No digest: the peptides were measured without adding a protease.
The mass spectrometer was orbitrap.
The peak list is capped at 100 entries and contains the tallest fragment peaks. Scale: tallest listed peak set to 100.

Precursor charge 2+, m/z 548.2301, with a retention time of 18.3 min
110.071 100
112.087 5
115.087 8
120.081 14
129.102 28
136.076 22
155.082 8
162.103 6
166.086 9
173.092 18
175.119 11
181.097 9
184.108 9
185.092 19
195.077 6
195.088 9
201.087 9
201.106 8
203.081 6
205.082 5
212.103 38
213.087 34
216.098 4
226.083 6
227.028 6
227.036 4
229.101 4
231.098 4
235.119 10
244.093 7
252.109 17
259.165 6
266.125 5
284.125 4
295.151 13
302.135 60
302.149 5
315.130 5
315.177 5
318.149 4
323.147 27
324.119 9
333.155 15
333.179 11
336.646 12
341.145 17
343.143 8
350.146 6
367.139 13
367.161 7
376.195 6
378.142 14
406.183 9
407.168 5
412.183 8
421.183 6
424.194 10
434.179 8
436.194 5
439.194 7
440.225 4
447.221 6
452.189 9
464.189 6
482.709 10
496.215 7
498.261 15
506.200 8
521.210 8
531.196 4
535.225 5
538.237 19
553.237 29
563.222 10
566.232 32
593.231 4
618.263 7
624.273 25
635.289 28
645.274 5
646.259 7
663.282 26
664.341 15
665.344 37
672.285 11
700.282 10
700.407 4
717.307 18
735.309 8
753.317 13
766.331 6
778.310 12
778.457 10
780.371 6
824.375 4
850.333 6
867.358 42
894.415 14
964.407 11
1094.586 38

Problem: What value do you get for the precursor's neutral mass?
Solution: By the relation M = (m/z − 1.00728) × 2, M is 1094.446 Da.

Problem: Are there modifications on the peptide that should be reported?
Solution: No modification to report.

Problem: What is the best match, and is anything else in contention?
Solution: {"MPNEAGGHPDA": "very high, 99%"}

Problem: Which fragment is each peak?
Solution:
* 110.071 = Imm-H
* 201.106 = a2
* 205.082 = y2
* 229.101 = b2
* 252.109 = internal-GGH
* 284.125 = y3-H2O
* 302.135 = y3
* 315.130 = internal-NEA
* 323.147 = internal-AGGH
* 341.145 = internal-PNE
* 343.143 = b3
* 350.146 = internal-HPD
* 407.168 = internal-GHPD
* 412.183 = internal-PNEA
* 421.183 = y4-H2O
* 434.179 = y9^2+
* 439.194 = y4
* 482.709 = y10^2+
* 496.215 = y5
* 535.225 = y6-H2O
* 553.237 = y6
* 624.273 = y7
* 735.309 = y8-H2O
* 753.317 = y8
* 850.333 = y9-NH3
* 867.358 = y9
* 964.407 = y10